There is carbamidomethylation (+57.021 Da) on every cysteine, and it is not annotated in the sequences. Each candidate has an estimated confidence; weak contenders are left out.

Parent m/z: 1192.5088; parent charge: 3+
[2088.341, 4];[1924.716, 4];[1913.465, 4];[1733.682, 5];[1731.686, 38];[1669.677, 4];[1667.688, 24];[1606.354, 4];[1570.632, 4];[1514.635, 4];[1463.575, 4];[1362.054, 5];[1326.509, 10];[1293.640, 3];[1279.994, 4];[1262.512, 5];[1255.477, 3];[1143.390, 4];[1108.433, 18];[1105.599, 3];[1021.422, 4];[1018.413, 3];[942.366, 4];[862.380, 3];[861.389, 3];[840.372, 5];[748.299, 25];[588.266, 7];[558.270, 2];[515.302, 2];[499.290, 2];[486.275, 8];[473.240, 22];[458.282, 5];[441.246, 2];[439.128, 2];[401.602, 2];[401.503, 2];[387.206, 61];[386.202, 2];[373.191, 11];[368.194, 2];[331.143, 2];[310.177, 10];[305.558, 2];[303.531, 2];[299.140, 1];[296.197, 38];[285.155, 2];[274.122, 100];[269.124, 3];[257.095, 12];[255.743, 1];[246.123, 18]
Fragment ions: 274.122 (b2); 387.206 (b3); 1731.686 (y14); 748.299 (y5); 1667.688 (y14-CH4SO); 473.240 (y3); 1108.433 (y8); 373.191 (CLV internal); 1326.509 (y10); 310.177 (y2); 486.275 (b4); 588.266 (y4); 458.282 (a4); 1262.512 (y10-CH4SO); 1463.575 (y11); 1279.994 (y21-NH3^2); 1570.632 (y13-CH4SO); 1021.422 (y7); 1255.477 (y9); 269.124 (NPG internal); 861.389 (y6); 439.128 (CDY internal); 386.202 (VGQT internal); 285.155 (VGQ internal)
Rank 1: LCLVGQTIDDNLNNCNPGNHAM[Oxidation]SCICDYYK
Estimated confidence: 90%
Also possible: nothing close
Mods: oxidation on M22; Monoisotopic mass: 3574.5044 Da; Precursor error: +0.1 ppm; Bond coverage: 14 of 29; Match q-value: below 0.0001; From protein: Putative profilin splice variant 4 (PFN1, G4VTE3); Position in protein: 95-124; Taxon: Schistosoma mansoni; Observed mass: 3574.505 Da; Order taken from the database: L1-C2, G5-N16, P17-N19, Y29-K30

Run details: The sample was prepared from Schistosoma mansoni. Sample details: material: esophageal fragment; time: adult, 45 days after mouse infection. For digestion, trypsin was used.